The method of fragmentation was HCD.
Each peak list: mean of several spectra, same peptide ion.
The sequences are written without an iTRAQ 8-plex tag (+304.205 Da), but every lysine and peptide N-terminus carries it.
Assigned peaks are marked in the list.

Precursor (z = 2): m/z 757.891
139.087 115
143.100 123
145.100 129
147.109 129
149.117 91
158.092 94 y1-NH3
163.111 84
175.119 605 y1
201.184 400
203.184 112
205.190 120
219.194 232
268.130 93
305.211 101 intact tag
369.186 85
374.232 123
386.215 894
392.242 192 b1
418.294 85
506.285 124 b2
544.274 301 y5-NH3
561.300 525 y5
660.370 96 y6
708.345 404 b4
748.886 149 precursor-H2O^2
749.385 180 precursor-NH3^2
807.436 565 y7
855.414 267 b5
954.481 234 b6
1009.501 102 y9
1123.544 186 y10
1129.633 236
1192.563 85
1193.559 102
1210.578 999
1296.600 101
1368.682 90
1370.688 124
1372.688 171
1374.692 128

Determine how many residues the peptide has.
11 residues long.

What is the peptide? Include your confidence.
SNSDFVPSTTR
Certainty: 99%

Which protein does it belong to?
NADPH-dependent 7-cyano-7-deazaguanine reductase (queF, Q46920), residues 268 to 278.

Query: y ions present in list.
y1, y5, y6, y7, y9 and y10.